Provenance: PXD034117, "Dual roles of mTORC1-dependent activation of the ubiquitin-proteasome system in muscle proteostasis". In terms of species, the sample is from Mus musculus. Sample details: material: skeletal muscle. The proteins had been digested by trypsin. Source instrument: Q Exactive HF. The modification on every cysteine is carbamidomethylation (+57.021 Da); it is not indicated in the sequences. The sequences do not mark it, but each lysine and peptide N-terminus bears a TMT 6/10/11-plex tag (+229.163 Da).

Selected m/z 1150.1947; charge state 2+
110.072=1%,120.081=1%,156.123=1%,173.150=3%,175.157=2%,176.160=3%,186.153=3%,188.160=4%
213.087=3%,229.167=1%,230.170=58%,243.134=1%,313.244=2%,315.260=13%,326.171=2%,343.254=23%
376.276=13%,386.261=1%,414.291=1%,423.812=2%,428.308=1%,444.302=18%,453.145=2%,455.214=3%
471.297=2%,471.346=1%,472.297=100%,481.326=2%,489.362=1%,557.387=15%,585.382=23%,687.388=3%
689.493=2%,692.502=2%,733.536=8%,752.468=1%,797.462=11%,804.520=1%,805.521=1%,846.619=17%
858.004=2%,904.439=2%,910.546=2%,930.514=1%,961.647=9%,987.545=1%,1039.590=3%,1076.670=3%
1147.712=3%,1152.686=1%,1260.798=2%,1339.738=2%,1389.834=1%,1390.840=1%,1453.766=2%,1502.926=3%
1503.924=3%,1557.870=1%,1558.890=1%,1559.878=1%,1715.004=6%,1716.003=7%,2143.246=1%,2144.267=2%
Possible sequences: {"LEIPDLELADDLKK": "confident"}
Formula: C96[13C]12H182N19[15N]3O31
Error: +4.1 ppm
Backbone bonds with an ion: 12 of 13
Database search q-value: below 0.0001
Stretches of unproven order: P4-D5
Ions assigned:
- 376.276: y1
- 733.536: y2
- 846.619: y3
- 961.647: y4
- 1076.670: y5
- 1147.712: y6
- 1260.798: y7
- 1389.834: y8
- 1502.926: y9
- 1715.004: y11
- 858.004: y11^2
- 343.254: b1
- 472.297: b2
- 585.382: b3
- 797.462: b5
- 910.546: b6
- 1039.590: b7
- 1453.766: b11
- 315.260: a1
- 444.302: a2
- 557.387: a3
- 213.087: int PD
- 243.134: int EI
- 326.171: int IPD
- 455.214: int EIPD
- 230.170: cleaved tag
- 1390.840: y8 13C
- 1503.924: y9 13C
- 1716.003: y11 13C